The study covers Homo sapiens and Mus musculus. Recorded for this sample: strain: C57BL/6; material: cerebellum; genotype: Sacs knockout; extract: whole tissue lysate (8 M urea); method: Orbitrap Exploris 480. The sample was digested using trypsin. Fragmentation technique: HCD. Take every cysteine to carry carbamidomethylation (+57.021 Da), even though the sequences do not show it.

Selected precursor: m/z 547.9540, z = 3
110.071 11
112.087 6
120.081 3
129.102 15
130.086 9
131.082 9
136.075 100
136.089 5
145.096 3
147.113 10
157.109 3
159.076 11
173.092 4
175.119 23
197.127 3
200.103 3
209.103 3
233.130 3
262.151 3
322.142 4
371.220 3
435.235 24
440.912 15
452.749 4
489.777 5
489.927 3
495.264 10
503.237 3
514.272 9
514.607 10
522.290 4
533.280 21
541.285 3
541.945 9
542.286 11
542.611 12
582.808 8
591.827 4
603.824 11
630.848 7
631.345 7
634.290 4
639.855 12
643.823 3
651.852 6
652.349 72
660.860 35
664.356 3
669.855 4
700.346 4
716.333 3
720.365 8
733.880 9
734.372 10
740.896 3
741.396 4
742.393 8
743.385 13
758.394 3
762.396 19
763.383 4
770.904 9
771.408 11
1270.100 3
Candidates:
1) TGYPYRYPALRER, probability 99%
Calculated monoisotopic mass: 1640.8423 Da; Precursor error: -1.3 ppm; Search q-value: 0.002; Source protein: Alpha-adducin (Add1, Q9QYC0); Protein positions: 391-403; Taxon: Mus musculus; Precursor neutral mass: 1640.840 Da
Assigned peaks: {"imm Y": 136.08, "y10-NH3^2+": 652.35, "y10^2+": 660.86, "y1": 175.12, "y12-NH3^2+": 762.40, "y10^3+": 440.91, "b2": 159.08, "y12^2+ 13C": 771.41, "y9-NH3^2+": 603.82, "y11^3+": 495.26, "y12^3+ 13C": 514.61, "b12^2+": 734.37, "parent-H2O^3+": 541.95, "y12^3+": 514.27, "y11-NH3^2+": 733.88, "y12^2+": 770.90, "a2": 131.08, "y11^2+": 742.39, "imm R-NH3": 112.09, "y10-H2O^2+": 651.85, "b11^2+": 669.86, "y7^2+": 452.75, "y8-NH3^2+": 522.29, "b3": 322.14, "y1-H2O": 157.11, "y6^2+": 371.22}